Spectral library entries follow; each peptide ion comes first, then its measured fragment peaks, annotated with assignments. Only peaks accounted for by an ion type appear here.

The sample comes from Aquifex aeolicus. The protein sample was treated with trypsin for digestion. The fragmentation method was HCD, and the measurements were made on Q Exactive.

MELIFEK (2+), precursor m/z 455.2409
233.095 -> I=0.885 (a2)
258.145 -> I=0.198 (y2-H2O)
261.090 -> I=0.652 (b2)
276.155 -> I=0.373 (y2)
338.207 -> I=0.069 (int ELI-H2O)
356.217 -> I=0.155 (int ELI)
374.174 -> I=0.147 (b3)
374.244 -> I=0.077 (int LIF)
390.200 -> I=0.087 (int IFE)
423.224 -> I=1.000 (y3)
503.287 -> I=0.094 (int ELIF)
536.308 -> I=0.485 (y4)
649.391 -> I=0.920 (y5)
760.422 -> I=0.172 (y6-H2O)
778.434 -> I=0.796 (y6)
Conf.: confident

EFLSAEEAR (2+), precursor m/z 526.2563
158.092 -> I=0.019 (y1-NH3)
159.077 -> I=0.031 (int SA)
173.129 -> I=0.039 (int LS-CO)
175.119 -> I=0.076 (y1)
183.113 -> I=0.032 (int LS-H2O)
201.086 -> I=0.021 (int AE)
201.123 -> I=0.088 (int LS)
246.156 -> I=0.141 (y2)
249.123 -> I=0.489 (a2)
259.109 -> I=0.079 (b2-H2O)
277.118 -> I=0.228 (b2)
372.192 -> I=0.047 (b3-H2O)
375.198 -> I=0.101 (y3)
379.199 -> I=0.020 (y7-H2O 2+)
459.225 -> I=0.042 (b4-H2O)
486.234 -> I=0.029 (y4-H2O)
504.240 -> I=0.205 (y4)
575.278 -> I=0.364 (y5)
644.300 -> I=0.044 (y6-H2O)
662.310 -> I=1.000 (y6)
757.386 -> I=0.032 (y7-H2O)
775.394 -> I=0.468 (y7)
922.456 -> I=0.020 (y8)
Conf.: confident